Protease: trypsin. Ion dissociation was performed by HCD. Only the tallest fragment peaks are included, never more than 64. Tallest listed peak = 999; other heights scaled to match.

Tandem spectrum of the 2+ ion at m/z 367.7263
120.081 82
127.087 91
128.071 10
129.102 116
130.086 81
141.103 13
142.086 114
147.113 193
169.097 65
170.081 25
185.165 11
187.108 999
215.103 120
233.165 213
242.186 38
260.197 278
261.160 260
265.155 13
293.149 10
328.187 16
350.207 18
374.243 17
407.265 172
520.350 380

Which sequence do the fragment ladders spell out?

The precursor, m/z 367.7263 with charge state 2+, has neutral mass 733.438 Da.

In the y series, reading runs from the C-terminus and begins at water plus a proton (19.018):
y1 147.113: +128.095 = K
y2 260.197: +113.084 = L/I
y3 407.265: +147.068 = F
y4 520.350: +113.085 = L/I
Step from the final y ion to the whole peptide (MH+): 214.10 = maybe D + V; order not shown

b series, N-terminal end first, starting from the mass of a proton (1.007):
b2 215.103: +214.096 = maybe D + V; order not shown
b3 328.187: +113.084 = L/I
MH+ minus water minus the last b ion: 388.25 = an unassigned stretch

These singly charged ions give only part of the sequence: {214.096}LFLK. Each L may be isoleucine.

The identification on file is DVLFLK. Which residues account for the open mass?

214.096 Da is DV, whose residues add up to 214.095.
Calculated mass 733.437 Da; observed 733.438 Da.

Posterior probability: 95%
Peak annotations: 120.08 [Imm-F]; 129.10 [y1-H2O]; 130.09 [y1-NH3]; 147.11 [y1]; 187.11 [a2]; 215.10 [b2]; 233.17 [internal LF-CO]; 242.19 [y2-H2O]; 260.20 [y2]; 261.16 [internal LF]; 328.19 [b3]; 374.24 [internal LFL]; 407.27 [y3]; 520.35 [y4]